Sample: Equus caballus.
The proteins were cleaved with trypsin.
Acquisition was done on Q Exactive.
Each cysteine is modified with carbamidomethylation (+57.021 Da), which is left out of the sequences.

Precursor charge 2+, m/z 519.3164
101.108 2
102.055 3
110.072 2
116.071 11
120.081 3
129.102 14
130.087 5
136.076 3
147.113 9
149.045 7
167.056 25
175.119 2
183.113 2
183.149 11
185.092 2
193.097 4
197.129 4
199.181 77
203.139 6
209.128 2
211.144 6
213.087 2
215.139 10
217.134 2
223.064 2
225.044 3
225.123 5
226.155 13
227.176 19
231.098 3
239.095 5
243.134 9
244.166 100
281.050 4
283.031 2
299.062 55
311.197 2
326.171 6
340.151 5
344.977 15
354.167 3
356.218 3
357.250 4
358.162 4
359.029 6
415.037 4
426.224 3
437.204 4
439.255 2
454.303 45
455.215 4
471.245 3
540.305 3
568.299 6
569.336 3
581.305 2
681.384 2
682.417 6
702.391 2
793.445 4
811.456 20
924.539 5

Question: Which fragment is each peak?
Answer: {"y1": 147.11, "y2": 244.17, "y3": 357.25, "y4": 454.30, "y6": 682.42, "y7": 811.46, "y8": 924.54, "b2": 227.18, "b3": 356.22, "b6": 681.38, "y1-H2O": 129.10, "y1-NH3": 130.09, "y2-H2O": 226.16, "y7-H2O": 793.45, "a2": 199.18, "int(PL-CO)": 183.15, "int(DP-CO)": 185.09, "int(PL)": 211.14, "int(DP)": 213.09, "int(LE-CO)": 215.14, "int(LE-H2O)": 225.12, "int(LE)": 243.13, "int(LDP)": 326.17, "int(ELD-H2O)": 340.15, "int(ELD)": 358.16, "int(LDPL)": 439.26, "int(ELDP)": 455.22, "int(LELD)": 471.25, "immonium K": 101.11, "immonium E": 102.06}

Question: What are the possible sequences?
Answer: LLELDPLPK
Match probability: 99%

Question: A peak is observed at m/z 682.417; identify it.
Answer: For m/z 682.417, the assignment is y6: the last 6 residues (LDPLPK), charge 1+.

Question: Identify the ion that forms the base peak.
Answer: That peak, m/z 244.166, is y2: the last 2 residues (PK), charge 1+.